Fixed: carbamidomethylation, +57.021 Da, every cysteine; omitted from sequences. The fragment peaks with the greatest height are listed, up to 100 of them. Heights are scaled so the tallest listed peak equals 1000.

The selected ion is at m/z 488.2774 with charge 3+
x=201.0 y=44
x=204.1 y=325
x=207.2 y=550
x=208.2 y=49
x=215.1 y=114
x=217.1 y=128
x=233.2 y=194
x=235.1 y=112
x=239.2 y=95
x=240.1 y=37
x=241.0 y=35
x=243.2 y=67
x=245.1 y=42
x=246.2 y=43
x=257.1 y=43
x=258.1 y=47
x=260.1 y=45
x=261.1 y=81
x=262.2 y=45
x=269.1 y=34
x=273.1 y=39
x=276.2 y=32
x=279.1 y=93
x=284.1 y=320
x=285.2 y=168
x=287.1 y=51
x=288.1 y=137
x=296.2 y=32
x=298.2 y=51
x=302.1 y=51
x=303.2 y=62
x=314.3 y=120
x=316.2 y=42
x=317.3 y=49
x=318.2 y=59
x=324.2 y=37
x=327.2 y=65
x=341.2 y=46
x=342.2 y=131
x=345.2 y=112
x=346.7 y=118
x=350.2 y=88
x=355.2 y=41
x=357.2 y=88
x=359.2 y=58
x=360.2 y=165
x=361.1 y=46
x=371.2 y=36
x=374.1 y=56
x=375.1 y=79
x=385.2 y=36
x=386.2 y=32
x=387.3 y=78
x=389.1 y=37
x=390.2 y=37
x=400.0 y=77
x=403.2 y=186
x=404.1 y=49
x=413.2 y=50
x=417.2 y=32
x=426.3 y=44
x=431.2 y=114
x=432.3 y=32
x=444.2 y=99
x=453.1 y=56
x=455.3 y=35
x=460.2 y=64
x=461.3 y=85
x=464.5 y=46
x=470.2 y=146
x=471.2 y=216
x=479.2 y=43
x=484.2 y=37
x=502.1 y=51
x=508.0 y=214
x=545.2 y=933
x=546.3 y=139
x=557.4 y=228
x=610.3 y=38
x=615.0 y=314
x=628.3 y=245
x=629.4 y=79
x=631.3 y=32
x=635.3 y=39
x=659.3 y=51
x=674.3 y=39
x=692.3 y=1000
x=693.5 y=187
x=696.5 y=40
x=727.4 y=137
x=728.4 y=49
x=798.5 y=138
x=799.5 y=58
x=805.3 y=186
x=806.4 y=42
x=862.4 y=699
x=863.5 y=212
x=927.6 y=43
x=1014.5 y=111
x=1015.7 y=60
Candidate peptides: no confident match

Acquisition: Taxon: Bacillus subtilis subsp. subtilis NCIB 3610 = ATCC 6051 = DSM 10. Experimental condition: strain: NCIB 3610; material: pellicle biofilm cells; time: 28 h. The peptides result from digestion with trypsin. Fragmented by HCD. Expect fragment mass errors of up to 0.5 m/z.